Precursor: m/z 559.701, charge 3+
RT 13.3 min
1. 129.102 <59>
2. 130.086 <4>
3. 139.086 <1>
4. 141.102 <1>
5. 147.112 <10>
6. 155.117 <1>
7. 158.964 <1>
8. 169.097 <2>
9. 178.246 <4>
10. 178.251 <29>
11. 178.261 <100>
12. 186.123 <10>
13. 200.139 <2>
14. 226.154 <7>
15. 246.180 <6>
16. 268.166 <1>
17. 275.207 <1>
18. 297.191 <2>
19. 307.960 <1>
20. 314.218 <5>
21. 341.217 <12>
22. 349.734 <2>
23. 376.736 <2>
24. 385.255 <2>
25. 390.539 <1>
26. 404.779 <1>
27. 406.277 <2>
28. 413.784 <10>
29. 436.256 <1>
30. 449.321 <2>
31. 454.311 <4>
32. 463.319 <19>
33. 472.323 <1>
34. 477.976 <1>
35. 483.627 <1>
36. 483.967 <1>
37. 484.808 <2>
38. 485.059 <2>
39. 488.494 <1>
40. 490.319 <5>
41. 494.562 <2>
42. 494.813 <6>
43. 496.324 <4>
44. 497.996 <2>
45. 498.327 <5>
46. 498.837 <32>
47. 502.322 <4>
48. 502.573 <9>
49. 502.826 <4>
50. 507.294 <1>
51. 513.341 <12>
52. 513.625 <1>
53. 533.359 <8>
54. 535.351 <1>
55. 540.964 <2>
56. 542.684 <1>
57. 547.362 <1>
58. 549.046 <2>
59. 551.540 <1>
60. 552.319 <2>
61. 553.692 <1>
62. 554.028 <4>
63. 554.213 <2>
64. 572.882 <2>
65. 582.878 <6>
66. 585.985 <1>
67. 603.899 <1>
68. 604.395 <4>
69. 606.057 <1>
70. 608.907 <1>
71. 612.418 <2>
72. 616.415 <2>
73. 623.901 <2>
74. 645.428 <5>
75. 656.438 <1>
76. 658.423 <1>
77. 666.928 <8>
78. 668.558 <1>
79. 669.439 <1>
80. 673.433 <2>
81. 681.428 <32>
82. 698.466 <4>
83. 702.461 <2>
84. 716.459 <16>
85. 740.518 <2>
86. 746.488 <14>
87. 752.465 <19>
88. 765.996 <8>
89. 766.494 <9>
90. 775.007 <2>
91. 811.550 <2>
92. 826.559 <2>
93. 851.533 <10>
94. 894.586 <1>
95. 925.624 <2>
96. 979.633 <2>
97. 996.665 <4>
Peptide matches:
- GKKAKGKKVAPAPAVVK (prob. 0.99)
Modified residues: none | Chemical formula: C77H141N23O18 | Monoisotopic mass: 1676.0825 Da | Explained intensity: 57% | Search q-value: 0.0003 | From protein: Large ribosomal subunit protein eL8 (RPL7A, P62424) | Position in protein: 4-20 | Taxon: Homo sapiens | Neutral mass: 1676.081 Da
Interpreted peaks:
y1-H2O: 129.102
y1-NH3: 130.086
y1: 147.112
b2-NH3: 169.097
b2: 186.123
int(KA): 200.139
y2: 246.180
int(VAP): 268.166
b3-NH3: 297.191
b3: 314.218
y7^2: 341.217
b7^2: 349.734
y8^2: 376.736
b4: 385.255
b8-H2O^2: 404.779
b8^2: 413.784
int(PAPAV): 436.256
b9-H2O^2: 454.311
b9^2: 463.319
y10^2: 490.319
b5-NH3: 496.324
y15^3: 497.996
b10^2: 498.837
b11^2: 547.362
prec-H2O^3: 553.692
prec-NH3^3: 554.028
b12^2: 582.878
b14^2: 666.928
y7: 681.428
b7: 698.466
b15^2: 716.459
y15^2: 746.488
y8: 752.465
b16^2: 765.996
b16^2 M+1: 766.494
b8: 826.559
y9: 851.533
b9: 925.624
y10: 979.633
b10: 996.665

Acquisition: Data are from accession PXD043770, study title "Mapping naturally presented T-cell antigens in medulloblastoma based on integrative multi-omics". The analysed material came from Homo sapiens. Experimental condition: material: brain tumor tissue; clinical group: medulloblastoma; extract: HLA class II immunoprecipitation (Tü39 and L243). The analysis was done without digesting the sample with a protease. Data were collected with HCD fragmentation on Orbitrap Fusion Lumos.